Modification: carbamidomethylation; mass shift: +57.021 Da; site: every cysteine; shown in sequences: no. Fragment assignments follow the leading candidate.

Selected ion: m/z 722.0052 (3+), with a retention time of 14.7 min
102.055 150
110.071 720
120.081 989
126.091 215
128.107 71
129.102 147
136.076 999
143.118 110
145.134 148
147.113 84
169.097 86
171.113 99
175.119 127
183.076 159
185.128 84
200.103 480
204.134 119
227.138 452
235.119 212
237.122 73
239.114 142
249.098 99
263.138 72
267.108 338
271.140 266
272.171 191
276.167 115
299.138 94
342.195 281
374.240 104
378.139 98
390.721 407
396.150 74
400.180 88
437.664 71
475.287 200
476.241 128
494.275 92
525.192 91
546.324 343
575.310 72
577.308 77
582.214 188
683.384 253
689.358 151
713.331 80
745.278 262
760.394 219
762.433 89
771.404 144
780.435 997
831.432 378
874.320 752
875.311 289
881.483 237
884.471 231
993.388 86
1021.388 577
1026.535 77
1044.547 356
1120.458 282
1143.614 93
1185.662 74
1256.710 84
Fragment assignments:
y1 147.113
y2 204.134
y3 374.240
y4 475.287
y5 546.324
y6 683.384
y6^2 342.195
y7 780.435
y7^2 390.721
y8 881.483
y9 1044.547
y10 1143.614
b2 267.108
b3 396.150
b4 525.192
b5 582.214
b6 745.278
b7 874.320
b7^2 437.664
b8 1021.388
b9 1120.458
y1-H2O 129.102
y9-H2O 1026.535
b2-H2O 249.098
b3-H2O 378.139
a2 239.114
a8 993.388
internal PH 235.119
internal VY 263.138
internal PHATK[+42.0106] 577.308
imm. E 102.055
imm. H 110.071
imm. F 120.081
imm. K(ac)-NH3 126.091
imm. Y 136.076
imm. K(ac) 143.118
Possible sequences:
1. HEEEGYEFVYTPHATK[+42.0106]GK (confidence 99%)
Modifications: acetylation on K16
Elemental formula: C98H138N24O32
Matched intensity: 69%
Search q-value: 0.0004
Neutral mass: 2162.994 Da
Order taken from the database: H1-E2

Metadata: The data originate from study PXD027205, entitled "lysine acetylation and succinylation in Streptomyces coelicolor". The sample analysed here came from Streptomyces coelicolor. The study maps lysine acetylation and succinylation in Streptomyces coelicolor and tests how deleting the sirtuin-type deacylases CobB1 and CobB2 changes them. Wild type was profiled for the acetylome, and wild type, ∆SccobB1 and ∆SccobB2 were quantified in three biological replicates after antibody enrichment of acetylated or succinylated peptides. Sample conditions: strain: M145; material: mycelium cells; medium: TSB with 50 mM glucose; time: log phase, 2 days. Proteins were cut into peptides with trypsin. Recorded with HCD fragmentation (instrument: Q Exactive HF-X).